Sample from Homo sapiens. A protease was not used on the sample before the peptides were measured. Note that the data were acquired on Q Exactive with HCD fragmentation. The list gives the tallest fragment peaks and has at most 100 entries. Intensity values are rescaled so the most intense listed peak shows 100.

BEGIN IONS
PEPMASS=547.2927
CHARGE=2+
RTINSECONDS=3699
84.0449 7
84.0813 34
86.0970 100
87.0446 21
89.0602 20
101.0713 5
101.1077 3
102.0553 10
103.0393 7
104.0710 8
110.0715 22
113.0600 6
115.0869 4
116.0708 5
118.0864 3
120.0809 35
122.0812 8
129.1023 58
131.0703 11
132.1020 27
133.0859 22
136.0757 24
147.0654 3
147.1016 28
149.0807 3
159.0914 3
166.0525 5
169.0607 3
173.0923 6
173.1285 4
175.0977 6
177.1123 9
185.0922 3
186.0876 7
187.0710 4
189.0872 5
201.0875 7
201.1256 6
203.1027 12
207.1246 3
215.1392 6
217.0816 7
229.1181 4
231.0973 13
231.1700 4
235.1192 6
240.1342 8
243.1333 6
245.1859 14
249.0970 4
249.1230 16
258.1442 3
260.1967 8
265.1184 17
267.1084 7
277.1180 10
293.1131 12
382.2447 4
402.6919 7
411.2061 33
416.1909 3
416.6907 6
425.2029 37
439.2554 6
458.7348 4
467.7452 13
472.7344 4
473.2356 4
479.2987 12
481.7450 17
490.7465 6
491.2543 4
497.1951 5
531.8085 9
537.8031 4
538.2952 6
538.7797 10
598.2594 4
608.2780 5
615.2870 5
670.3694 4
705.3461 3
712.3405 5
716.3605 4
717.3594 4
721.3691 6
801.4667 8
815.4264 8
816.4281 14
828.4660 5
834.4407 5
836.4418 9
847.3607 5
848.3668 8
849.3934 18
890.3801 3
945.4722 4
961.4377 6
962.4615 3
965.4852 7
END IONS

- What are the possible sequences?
  KEGWNPHLL
ID confidence: 99%

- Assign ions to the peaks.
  {"y1": 132.1020, "y2": 245.1859, "y3": 382.2447, "y4": 479.2987, "y7": 836.4418, "y8": 965.4852, "b2": 258.1442, "b5": 615.2870, "b6": 712.3405, "b7": 849.3934, "b7++": 425.2029, "b8++": 481.7450, "b2-H2O": 240.1342, "b5-NH3": 598.2594, "b7-NH3++": 416.6907, "b8-NH3++": 473.2356, "a1": 101.1077, "parent-NH3++": 538.7797, "E-H2O immonium": 84.0449, "K-NH3 immonium": 84.0813, "L/I immonium": 86.0970, "E immonium": 102.0553, "H immonium": 110.0715, "W immonium": 159.0914}

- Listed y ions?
  y1, y2, y3, y4, y7 and y8.

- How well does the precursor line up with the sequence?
  The deviation from the calculated m/z of 547.2931 is -0.7 ppm.